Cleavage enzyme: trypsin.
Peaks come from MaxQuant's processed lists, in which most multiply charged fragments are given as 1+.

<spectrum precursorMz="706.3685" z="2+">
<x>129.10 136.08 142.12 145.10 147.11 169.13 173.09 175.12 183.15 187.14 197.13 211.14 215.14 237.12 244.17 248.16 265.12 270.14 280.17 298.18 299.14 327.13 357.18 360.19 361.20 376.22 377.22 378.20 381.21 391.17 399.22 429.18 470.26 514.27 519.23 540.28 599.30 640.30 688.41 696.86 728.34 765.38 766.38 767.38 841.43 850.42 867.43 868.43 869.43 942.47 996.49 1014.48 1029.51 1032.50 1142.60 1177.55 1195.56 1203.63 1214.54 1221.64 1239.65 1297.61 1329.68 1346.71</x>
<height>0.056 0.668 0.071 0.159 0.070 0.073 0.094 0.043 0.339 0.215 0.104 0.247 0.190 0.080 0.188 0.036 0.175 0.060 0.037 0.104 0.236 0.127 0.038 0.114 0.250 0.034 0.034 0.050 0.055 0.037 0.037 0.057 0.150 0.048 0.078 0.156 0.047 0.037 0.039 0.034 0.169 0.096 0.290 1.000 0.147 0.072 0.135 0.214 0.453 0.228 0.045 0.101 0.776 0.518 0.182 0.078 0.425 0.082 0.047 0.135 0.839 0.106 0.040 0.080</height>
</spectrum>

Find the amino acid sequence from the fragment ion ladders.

With m/z 706.3685 and charge 2+, the precursor has a neutral mass of 1410.722 Da.

Take water plus a proton (19.018) as the start and read the y series from the C-terminus:
y1 147.11: +128.09 = K
y2 244.17: +97.06 = P
y(n) 599.30: +355.13 = a stretch that the mass alone does not identify
y(n) 728.34: +129.04 = E
y(n) 841.43: +113.09 = L/I
y(n) 1029.51: +188.08 = a gap consistent with G + M, or S + T
y(n) 1142.60: +113.09 = L/I
y(n) 1239.65: +97.05 = P
Gap from the last y ion to MH+: 172.08 = a gap consistent with A + T

b ions read from the N-terminal end; the starting point is a proton (1.007):
b2 173.09: +172.08 = a gap consistent with A + T
b3 270.14: +97.05 = P
b5 470.26: +200.12 = a gap consistent with L/I + S, or T + V
b(n) 942.47: +472.21 = a stretch that the mass alone does not identify

Between the cleavages of b 470.26 and y 1029.51, by the precursor mass: 87.03 = S
Between the cleavages of b 470.26 and y 841.43, by the precursor mass: 101.05 = T
Between the cleavages of b 942.47 and y 599.30, by the precursor mass: 129.03 = E
Between the cleavages of b 942.47 and y 244.17, by the precursor mass: 226.10 = a gap consistent with E + P

Sequence with mass gaps: <gap 172.08>PLSTLEE<gap 226.10>PK. L stands for leucine or isoleucine, which have the same mass.

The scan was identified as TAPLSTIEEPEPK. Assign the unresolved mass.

TA weighs 172.085, for the gap of 172.08.
PE weighs 226.095, for the gap of 226.10.
Its calculated mass is 1410.724 Da, and the precursor gives 1410.722.

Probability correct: 99%
Ions assigned:
129.10 → y(1)-H2O
145.10 → a(2)
147.11 → y(1)
173.09 → b(2)
244.17 → y(2)
270.14 → b(3)
280.17 → int(PLS-H2O)
298.18 → int(PLS)
399.22 → int(PLST)
470.26 → b(5)
599.30 → y(5)
728.34 → y(6)
841.43 → y(7)
942.47 → b(9)
1029.51 → y(9)
1142.60 → y(10)
1221.64 → y(11)-H2O
1239.65 → y(11)